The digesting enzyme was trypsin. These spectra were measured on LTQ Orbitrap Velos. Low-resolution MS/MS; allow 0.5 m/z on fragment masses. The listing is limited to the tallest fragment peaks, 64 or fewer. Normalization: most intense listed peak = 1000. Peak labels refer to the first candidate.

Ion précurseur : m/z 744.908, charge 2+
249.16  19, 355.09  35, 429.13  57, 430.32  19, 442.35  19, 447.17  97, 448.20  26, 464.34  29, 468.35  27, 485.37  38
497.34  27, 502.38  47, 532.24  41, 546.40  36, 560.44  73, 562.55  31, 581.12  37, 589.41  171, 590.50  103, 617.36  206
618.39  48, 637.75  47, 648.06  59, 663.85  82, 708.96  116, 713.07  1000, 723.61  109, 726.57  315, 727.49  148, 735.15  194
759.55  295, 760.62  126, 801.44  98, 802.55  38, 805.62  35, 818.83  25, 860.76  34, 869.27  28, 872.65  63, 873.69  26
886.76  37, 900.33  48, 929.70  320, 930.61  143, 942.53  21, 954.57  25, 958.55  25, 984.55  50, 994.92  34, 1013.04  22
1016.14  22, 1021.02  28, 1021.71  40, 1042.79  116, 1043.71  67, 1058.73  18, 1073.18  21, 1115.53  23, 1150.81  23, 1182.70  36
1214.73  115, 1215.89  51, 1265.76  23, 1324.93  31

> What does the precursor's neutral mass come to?
The value is 1487.801 Da, the product of (m/z − 1.00728) and 2.

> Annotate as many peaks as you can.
{"502.38": "y4", "589.41": "y5 +S", "759.55": "y7 +AV", "872.65": "y8 +I", "929.70": "y9 +G", "1042.79": "y10 +I", "447.17": "b4", "560.44": "b5 +I", "617.36": "b6 +G", "801.44": "b8 +IA", "1214.73": "b12", "485.37": "y4-NH3", "532.24": "a5", "448.20": "b4 isotope", "618.39": "b6 isotope", "760.62": "y7 isotope", "802.55": "b8 isotope", "873.69": "y8 isotope", "930.61": "y9 isotope", "1043.71": "y10 isotope", "1215.89": "b12 isotope"}

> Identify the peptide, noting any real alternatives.
[Gln->pyro-Glu]-QSTM[Oxidation]IGIAVSNIKK
How sure: 99%

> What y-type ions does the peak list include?
y4, y5, y7, y8, y9 and y10.

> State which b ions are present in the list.
b4, b5, b6, b8 and b12.

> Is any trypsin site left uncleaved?
Yes, 1; the enzyme did not cut after K13.